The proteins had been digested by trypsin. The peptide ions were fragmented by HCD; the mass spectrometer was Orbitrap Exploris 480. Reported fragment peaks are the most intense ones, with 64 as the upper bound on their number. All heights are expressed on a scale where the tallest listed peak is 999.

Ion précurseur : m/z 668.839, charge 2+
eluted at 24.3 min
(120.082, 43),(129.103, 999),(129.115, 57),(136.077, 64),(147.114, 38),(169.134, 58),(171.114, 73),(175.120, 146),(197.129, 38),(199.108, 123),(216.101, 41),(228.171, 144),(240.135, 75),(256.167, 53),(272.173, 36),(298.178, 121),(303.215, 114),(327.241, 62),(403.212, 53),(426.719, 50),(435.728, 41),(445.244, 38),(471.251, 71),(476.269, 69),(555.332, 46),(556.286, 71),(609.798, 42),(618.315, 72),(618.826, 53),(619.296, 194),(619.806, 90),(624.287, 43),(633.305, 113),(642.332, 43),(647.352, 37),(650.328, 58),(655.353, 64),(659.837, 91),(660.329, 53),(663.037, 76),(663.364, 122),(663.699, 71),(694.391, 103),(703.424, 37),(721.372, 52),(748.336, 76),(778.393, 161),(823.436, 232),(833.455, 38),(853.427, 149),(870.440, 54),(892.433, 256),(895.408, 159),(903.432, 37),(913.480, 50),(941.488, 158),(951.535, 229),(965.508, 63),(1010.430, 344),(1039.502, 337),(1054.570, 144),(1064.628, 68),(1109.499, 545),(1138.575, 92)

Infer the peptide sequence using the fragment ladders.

The precursor sits at m/z 668.839 with charge 2+, so the neutral mass is 1335.663 Da.

y series | from C-terminus | start H2O + H+ (19.018):
y1 175.120: +156.102 = R
y2 272.173: +97.053 = P
y3 403.212: +131.039 = M
y5 633.305: +230.093 = possibly E + T, or M + V (order not shown)
y6 748.336: +115.031 = D
y7 895.408: +147.072 = F
y8 1010.430: +115.022 = D
y9 1109.499: +99.069 = V
MH+ minus the last y ion: 227.17 = possibly K + V (order not shown)

With a proton (1.007) as the starting point, the b ladder from the N-terminus reads:
b2 228.171: +227.164 = possibly K + V (order not shown)
b3 327.241: +99.070 = V

From these steps alone: [227.164 Da]VDFD[230.093 Da]MPR.

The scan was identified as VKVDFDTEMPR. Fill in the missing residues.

227.164: VK, 227.163 by calculation
230.093: TE, 230.090 by calculation
The whole peptide comes to 1335.649 Da, against 1335.663 measured.

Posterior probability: 99%
What each peak is: {"1109.499": "y9+", "1010.430": "y8+", "619.296": "y10++", "895.408": "y7+", "175.120": "y1+", "228.171": "b2+", "633.305": "y5+", "659.837": "precursor-H2O++", "748.336": "y6+", "327.241": "b3+", "129.115": "Imm-R", "660.329": "precursor-NH3++", "403.212": "y3+", "120.082": "Imm-F", "272.173": "y2+"}